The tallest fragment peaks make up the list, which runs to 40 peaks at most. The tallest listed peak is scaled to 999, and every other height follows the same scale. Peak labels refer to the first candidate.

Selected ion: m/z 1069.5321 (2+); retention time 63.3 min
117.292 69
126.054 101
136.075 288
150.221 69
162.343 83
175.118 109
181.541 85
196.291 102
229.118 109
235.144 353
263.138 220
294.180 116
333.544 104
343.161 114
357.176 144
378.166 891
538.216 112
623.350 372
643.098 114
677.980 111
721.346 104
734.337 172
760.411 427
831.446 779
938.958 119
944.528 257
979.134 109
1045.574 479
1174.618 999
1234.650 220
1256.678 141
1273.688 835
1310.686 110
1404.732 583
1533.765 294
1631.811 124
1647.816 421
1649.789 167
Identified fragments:
136.075: immonium Y
175.118: y(1)
229.118: int DL
235.144: a(2)
263.138: b(2)
343.161: int DLN
357.176: int LNE
378.166: b(3)
623.350: y(5)
734.337: b(6)
760.411: y(6)
831.446: y(7)
944.528: y(8)
1045.574: y(9)
1174.618: y(10)
1273.688: y(11)
1404.732: y(12)
1533.765: y(13)
1647.816: y(14)
First choice: YVDLNEMVETIAHSFTLR, 0.99
Modified residues: none; Calculated monoisotopic mass: 2137.0514 Da; Mass error: -0.8 ppm; Share of listed intensity explained: 78%; Neutral mass: 2137.050 Da

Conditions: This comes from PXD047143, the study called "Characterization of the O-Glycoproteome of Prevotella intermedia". Sample origin: Prevotella intermedia ATCC 25611 = DSM 20706. Sample details: strain: ATCC 25611. For digestion, trypsin was used. Instrument: Orbitrap Fusion Lumos.